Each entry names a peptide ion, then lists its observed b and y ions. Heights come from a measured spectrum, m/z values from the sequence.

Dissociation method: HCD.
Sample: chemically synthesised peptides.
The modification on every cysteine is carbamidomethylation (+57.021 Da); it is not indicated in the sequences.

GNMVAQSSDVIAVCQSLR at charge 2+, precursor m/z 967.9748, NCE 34
172.072 683 b2
175.119 242 y1
288.203 56 y2
303.112 932 b3
375.235 108 y3
402.181 211 b4
473.218 108 b5
503.294 140 y4
601.276 55 b6
663.324 675 y5
762.393 296 y6
833.430 929 y7
890.367 28 b9
946.514 581 y8
989.436 30 b10
1045.582 435 y9
1160.609 350 y10
1247.641 600 y11
1334.673 999 y12
1462.732 455 y13
1533.769 838 y14
1632.837 85 y15

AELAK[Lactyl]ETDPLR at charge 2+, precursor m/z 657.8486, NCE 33
175.119 735 y1
201.087 623 b2
288.203 108 y2
314.171 349 b3
385.208 73 b4
385.256 999 y3
465.748 168 y7 2+
500.283 93 y4
501.267 33 y8 2+
585.324 39 b5
601.330 347 y5
730.373 707 y6
930.489 687 y7
1001.526 575 y8
1114.610 269 y9

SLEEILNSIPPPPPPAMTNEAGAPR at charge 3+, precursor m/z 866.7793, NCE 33
172.108 58 y3 2+
175.119 818 y1
201.123 496 b2
272.172 254 y2
330.166 131 b3
459.209 218 b4
471.267 91 y5
572.293 126 b5
654.822 591 y13 2+
685.377 74 b6
703.348 999 y14 2+
751.875 278 y15 2+
800.401 212 y16 2+
815.401 77 y8
900.459 135 y18 2+
999.536 153 b9
1017.478 117 y10
1114.531 381 y11
1211.584 671 y12
1308.636 406 y13
1405.689 363 y14
1502.742 105 y15
1599.795 117 y16

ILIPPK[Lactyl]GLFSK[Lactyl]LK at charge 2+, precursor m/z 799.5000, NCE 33
147.113 53 y1
227.175 346 b2
260.197 36 y2
340.259 14 b3
437.312 5 b4
460.313 15 y3
532.821 22 y8 2+
547.345 18 y4
581.348 219 y9 2+
629.874 999 y10 2+
694.413 23 y5
807.497 11 y6
864.519 74 y7
1064.635 43 y8
1161.688 134 y9
1258.741 479 y10
1371.825 23 y11

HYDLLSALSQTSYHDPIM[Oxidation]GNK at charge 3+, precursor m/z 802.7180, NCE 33
147.113 262 y1
261.156 150 y2
301.130 999 b2
318.177 298 y3
416.156 475 b3
464.221 95 y8 2+
465.213 172 y4
500.759 71 b9 2+
529.241 369 b4
589.269 66 y10 2+
639.793 68 y11 2+
642.325 300 b5
675.349 738 y6
729.357 131 b6
747.338 86 y13 2+
790.376 186 y7
800.394 470 b7
803.880 64 y14 2+
808.889 63 b14 2+
866.402 247 b15 2+
882.915 87 y16 2+
913.478 356 b8
914.929 67 b16 2+
927.435 282 y8
1000.510 152 b9
1044.988 55 b18 2+
1053.512 159 y19 2+
1090.499 204 y9
1128.568 87 b10
1177.531 206 y10
1278.578 138 y11
1316.648 98 b12
1493.669 214 y13
1764.822 80 y16

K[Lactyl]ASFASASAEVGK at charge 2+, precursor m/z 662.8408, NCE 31
147.113 317 y1
204.134 399 y2
272.160 999 b2
303.203 241 y3
359.193 845 b3
368.187 6 b7 2+
432.245 142 y4
483.748 4 y10 2+
503.282 112 y5
506.261 83 b4
577.298 127 b5
590.314 237 y6
661.352 192 y7
735.367 47 b7
748.384 592 y8
819.421 525 y9
966.489 332 y10
1022.479 24 b10
1053.521 921 y11
1124.558 259 y12

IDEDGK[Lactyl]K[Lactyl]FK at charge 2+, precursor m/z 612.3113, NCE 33
147.113 451 y1
229.118 439 b2
294.181 120 y2
494.297 318 y3
694.413 51 y4
730.325 46 b6
751.435 391 y5
866.462 339 y6
930.441 56 b7
995.504 568 y7
1110.531 999 y8

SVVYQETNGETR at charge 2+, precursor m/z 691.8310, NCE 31
175.119 232 y1
187.108 999 b2
276.167 220 y2
286.176 555 b3
339.164 15 y6 2+
405.209 62 y3
449.239 95 b4
462.231 114 y4
467.715 41 y8 2+
549.247 72 y9 2+
576.274 145 y5
598.781 9 y10 2+
677.321 410 y6
706.341 13 b6
806.364 599 y7
921.431 4 b8
934.422 666 y8
1097.486 658 y9
1196.554 247 y10
1295.623 2 y11

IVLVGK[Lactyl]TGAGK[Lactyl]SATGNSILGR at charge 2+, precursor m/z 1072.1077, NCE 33
175.119 172 y1
213.160 900 b2
232.140 264 y2
326.244 612 b3
345.224 255 y3
458.309 62 y4
545.341 110 y5
659.383 53 y6
716.405 190 y7
817.453 290 y8
888.490 221 y9
975.522 592 y10
1175.638 179 y11
1232.659 754 y12
1303.696 264 y13
1360.718 881 y14
1461.766 999 y15
1661.882 101 y16
1718.903 890 y17
1817.972 163 y18

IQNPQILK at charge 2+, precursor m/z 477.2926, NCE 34
147.113 733 y1
242.150 646 b2
260.197 202 y2
299.700 156 y5 2+
356.193 104 b3
373.281 276 y3
453.246 316 b4
501.340 75 y4
581.304 100 b5
598.392 999 y5
712.435 883 y6
840.494 266 y7

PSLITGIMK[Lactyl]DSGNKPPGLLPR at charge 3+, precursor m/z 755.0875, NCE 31
175.119 493 y1
185.092 589 b2
272.172 392 y2
298.176 777 b3
326.711 22 y6 2+
385.256 145 y3
411.260 241 b4
439.285 7 y8 2+
496.306 5 y9 2+
512.308 111 b5
524.817 16 y10 2+
555.361 48 y5
568.333 38 y11 2+
569.329 59 b6
625.846 39 y12 2+
652.414 218 y6
725.904 170 y13 2+
749.467 999 y7
791.424 189 y14 2+
806.424 60 b15 2+
813.454 52 b8
847.967 49 y15 2+
854.951 30 b16 2+
876.477 350 y16 2+
877.562 87 y8
883.461 9 b17 2+
927.001 820 y17 2+
983.543 250 y18 2+
991.605 46 y9
1040.085 70 y19 2+
1048.626 27 y10
1083.601 182 y20 2+
1128.597 10 b10
1135.658 148 y11
1215.629 44 b11
1250.685 83 y12
1386.693 60 b13
1450.801 52 y13
1514.788 18 b14
1581.842 45 y14
1852.995 20 y17